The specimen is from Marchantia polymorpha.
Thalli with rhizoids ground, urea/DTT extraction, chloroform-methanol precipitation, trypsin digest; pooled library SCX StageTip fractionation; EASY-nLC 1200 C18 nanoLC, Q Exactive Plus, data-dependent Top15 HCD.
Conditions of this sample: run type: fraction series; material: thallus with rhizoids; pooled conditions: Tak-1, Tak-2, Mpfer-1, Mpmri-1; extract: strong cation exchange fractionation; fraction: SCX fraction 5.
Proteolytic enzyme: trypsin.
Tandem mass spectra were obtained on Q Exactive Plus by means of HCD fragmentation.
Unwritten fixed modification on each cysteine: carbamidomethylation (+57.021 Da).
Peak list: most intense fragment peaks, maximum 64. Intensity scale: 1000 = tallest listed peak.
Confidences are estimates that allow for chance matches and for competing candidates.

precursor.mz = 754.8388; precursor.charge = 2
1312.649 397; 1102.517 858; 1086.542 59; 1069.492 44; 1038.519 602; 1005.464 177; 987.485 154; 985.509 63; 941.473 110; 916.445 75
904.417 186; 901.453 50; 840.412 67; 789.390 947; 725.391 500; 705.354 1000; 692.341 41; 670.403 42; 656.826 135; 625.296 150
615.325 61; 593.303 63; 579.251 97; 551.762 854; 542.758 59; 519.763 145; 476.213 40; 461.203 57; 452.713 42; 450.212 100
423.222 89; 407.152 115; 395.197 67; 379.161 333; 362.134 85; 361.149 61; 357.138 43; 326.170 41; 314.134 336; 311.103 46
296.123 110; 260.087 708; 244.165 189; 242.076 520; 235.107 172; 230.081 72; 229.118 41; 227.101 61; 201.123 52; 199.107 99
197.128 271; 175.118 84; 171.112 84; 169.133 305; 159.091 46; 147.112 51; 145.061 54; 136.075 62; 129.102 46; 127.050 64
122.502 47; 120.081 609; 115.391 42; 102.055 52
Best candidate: GSDFPTDPLEQM(ox)R 99%
Modifications: oxidation on M12
Elemental formula: C63H97N17O24S
Precursor mass error: +1.2 ppm
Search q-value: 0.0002
Residues the ladder does not order: G1-S2, Q11-M12
Labelled peaks: 175.118 y1+ +R; 450.212 y3+ +QM(ox); 579.251 y4+ +E; 692.341 y5+ +L; 789.390 y6+ +P; 395.197 y6++; 904.417 y7+ +D; 452.713 y7++; 1005.464 y8+ +T; 1102.517 y9+ +P; 551.762 y9++; 625.296 y10++ +F; 145.061 b2+ +GS; 260.087 b3+ +D; 407.152 b4+ +F; 725.391 y6-CH4SO+; 941.473 y8-CH4SO+; 1038.519 y9-CH4SO+; 519.763 y9-CH4SO++; 542.758 y9-H2O++; 127.050 b2-H2O+; 242.076 b3-H2O+; 379.161 a4+; 171.112 internal PT-CO; 199.107 internal PT; 296.123 internal PTD-H2O; 314.134 internal PTD; 326.170 internal DPL; 461.203 internal DFPT; 102.055 immonium E; 120.081 immonium F
Probable co-eluting peptide: VPPEVATAEGQWPK, charge 2, m/z 754.89; its peaks: 147.112 y1+; 197.128 b2+; 244.165 y2+; 423.222 b4+; 615.325 y5+; 916.445 y8+; 987.485 y9+; 1312.649 y12+